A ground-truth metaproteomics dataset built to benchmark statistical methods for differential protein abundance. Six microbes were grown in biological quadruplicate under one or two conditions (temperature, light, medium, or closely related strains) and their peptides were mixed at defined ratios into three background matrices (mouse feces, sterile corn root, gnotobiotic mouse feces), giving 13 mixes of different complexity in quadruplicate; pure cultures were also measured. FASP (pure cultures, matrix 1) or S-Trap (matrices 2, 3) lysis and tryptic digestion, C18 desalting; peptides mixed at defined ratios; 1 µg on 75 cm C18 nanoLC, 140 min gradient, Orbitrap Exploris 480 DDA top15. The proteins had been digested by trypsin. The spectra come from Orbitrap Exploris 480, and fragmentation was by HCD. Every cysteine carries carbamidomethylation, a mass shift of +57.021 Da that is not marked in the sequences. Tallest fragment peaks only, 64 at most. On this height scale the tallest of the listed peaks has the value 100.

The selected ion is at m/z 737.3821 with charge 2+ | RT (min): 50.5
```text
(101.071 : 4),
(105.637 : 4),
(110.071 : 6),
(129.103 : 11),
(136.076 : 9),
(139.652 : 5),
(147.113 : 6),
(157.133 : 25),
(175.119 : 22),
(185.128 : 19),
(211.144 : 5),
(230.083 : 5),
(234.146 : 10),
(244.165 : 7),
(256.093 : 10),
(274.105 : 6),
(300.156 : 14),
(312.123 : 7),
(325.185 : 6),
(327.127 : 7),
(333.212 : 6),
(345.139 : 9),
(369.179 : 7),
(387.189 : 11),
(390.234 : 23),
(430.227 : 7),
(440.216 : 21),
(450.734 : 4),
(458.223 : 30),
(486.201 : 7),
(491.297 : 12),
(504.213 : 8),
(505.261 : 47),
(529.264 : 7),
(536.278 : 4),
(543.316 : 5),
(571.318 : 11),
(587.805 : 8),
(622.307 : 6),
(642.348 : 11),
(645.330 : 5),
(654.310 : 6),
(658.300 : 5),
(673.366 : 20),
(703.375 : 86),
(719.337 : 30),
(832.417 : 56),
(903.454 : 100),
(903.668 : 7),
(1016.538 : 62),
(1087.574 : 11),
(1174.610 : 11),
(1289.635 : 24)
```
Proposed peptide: ALDSALAEPDSTKR - confident
Modified residues: none | Monoisotopic mass: 1472.7471 Da | Mass error: +1.7 ppm | Share of listed intensity explained: 66% | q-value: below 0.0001 | Neutral mass: 1472.750 Da | Stretches of unproven order: A1-L2, P9-D10, S11-K13
Fragment assignments:
157.133 → a2
175.119 → y1
185.128 → b2
256.093 → internal DSA-H2O
274.105 → internal DSA
300.156 → b3
369.179 → b4-H2O
387.189 → b4
430.227 → a5
440.216 → b5-H2O
458.223 → b5
491.297 → y4
529.264 → internal PDSTK
587.805 → y11^2
642.348 → b7
703.375 → y6
832.417 → y7
903.454 → y8
1016.538 → y9
1087.574 → y10
1174.610 → y11
1289.635 → y12